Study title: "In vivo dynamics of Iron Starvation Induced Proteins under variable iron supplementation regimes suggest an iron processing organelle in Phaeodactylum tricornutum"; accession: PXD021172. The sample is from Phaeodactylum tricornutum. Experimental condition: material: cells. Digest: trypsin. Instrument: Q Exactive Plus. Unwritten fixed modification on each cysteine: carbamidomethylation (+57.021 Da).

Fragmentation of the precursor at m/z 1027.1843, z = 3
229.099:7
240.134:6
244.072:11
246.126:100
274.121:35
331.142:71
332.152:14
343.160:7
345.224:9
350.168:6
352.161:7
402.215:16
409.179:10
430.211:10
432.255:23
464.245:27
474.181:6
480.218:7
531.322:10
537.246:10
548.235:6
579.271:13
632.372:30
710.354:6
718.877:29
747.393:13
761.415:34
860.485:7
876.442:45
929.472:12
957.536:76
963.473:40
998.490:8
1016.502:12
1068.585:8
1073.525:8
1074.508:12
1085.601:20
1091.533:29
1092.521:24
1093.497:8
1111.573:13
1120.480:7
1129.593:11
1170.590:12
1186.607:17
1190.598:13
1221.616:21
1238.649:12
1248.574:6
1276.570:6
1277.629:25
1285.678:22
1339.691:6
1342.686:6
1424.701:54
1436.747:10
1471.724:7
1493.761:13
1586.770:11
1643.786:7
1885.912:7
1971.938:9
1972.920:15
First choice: VSYILTHDSIGVGEDGPTH(ox)QPVETVSGLR
Probability correct: 90%
Mods: oxidation on H19 | Calculated monoisotopic mass: 3078.5258 Da | Precursor mass error: +1.7 ppm | Intensity explained: 41% | Bond coverage: 19 of 28 | Observed mass: 3078.531 Da
Peak annotations:
229.099:7 ?
240.134:6 ?
244.072:11 ?
246.126:100 ?
274.121:35 ?
331.142:71 ?
332.152:14 ?
343.160:7 int. GVGE
345.224:9 y3
350.168:6 b3
352.161:7 int. PTH(ox)
402.215:16 ?
409.179:10 int. GPTH(ox)
430.211:10 ?
432.255:23 y4
464.245:27 ?
474.181:6 ?
480.218:7 int. PTH(ox)Q
531.322:10 y5
537.246:10 ?
548.235:6 ?
579.271:13 ?
632.372:30 y6
710.354:6 ?
718.877:29 y13(2+)
747.393:13 y14(2+)
761.415:34 y7
860.485:7 y8
876.442:45 ?
929.472:12 b8
957.536:76 y9
963.473:40 ?
998.490:8 b9-H2O
1016.502:12 b9
1068.585:8 ?
1073.525:8 ?
1074.508:12 ?
1085.601:20 y10
1091.533:29 ?
1092.521:24 ?
1093.497:8 ?
1111.573:13 b10-H2O
1120.480:7 ?
1129.593:11 b10
1170.590:12 ?
1186.607:17 b11
1190.598:13 ?
1221.616:21 y11-NH3
1238.649:12 y11
1248.574:6 ?
1276.570:6 ?
1277.629:25 ?
1285.678:22 b12
1339.691:6 y12
1342.686:6 b13
1424.701:54 ?
1436.747:10 y13
1471.724:7 ?
1493.761:13 y14
1586.770:11 b15
1643.786:7 b16
1885.912:7 ?
1971.938:9 ?
1972.920:15 ?